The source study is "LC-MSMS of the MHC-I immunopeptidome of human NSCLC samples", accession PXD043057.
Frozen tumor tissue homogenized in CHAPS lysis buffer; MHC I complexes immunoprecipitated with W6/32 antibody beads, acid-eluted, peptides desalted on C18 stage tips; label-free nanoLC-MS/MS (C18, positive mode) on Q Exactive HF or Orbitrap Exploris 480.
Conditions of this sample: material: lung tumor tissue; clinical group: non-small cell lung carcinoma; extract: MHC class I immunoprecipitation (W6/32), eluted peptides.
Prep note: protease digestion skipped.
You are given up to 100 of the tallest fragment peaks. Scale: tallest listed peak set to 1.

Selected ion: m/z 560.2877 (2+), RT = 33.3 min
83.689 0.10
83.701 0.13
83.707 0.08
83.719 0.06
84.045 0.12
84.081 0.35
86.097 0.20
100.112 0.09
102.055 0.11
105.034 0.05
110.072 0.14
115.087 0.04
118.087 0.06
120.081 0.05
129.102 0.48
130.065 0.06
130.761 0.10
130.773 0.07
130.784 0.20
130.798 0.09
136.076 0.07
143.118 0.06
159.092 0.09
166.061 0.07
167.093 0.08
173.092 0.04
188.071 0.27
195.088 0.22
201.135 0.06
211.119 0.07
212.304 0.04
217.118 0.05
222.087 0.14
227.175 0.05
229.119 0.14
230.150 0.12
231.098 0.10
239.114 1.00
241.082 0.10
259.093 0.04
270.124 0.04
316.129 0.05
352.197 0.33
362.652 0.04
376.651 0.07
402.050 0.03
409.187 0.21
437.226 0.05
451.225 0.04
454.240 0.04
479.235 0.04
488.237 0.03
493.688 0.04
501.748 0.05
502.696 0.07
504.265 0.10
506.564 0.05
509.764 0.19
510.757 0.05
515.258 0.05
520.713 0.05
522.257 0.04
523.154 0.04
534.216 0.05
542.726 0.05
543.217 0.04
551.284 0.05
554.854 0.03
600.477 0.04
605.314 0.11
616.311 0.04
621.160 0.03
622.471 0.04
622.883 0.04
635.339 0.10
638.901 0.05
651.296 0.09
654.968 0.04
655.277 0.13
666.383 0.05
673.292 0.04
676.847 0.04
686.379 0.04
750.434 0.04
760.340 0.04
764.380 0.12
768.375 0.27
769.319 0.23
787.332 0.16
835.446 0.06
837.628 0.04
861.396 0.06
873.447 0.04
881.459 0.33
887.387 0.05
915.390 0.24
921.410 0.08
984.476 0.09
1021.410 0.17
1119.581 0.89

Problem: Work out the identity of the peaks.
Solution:
118.087 y1+
504.265 y4+
605.314 y5+
768.375 y6+
881.459 y7+
509.764 y8++
239.114 b2+
352.197 b3+
515.258 b4+
616.311 b5+
873.447 b7+
437.226 b7++
501.748 b8++
229.119 y2-H2O+
984.476 b8-H2O+
211.119 a2+
551.284 precursor-H2O++
488.237 int TKEE
522.257 int YTKE
84.045 imm. E-H2O
84.081 imm. K-NH3
86.097 imm. L/I
102.055 imm. E
110.072 imm. H
136.076 imm. Y

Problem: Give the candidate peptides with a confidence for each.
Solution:
- THIYTKEEV [0.99]

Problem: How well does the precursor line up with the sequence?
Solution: By calculation the m/z is 560.2877, which means an error of +0.1 ppm.

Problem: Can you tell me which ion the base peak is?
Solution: m/z 239.114, ion b2+, the first 2 residues (TH), charge 1+.

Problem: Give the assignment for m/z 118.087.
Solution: That peak, m/z 118.087, is y1+: the last residue (V), charge 1+.

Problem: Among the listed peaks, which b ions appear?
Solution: b2, b3, b4, b5, b7 and b8.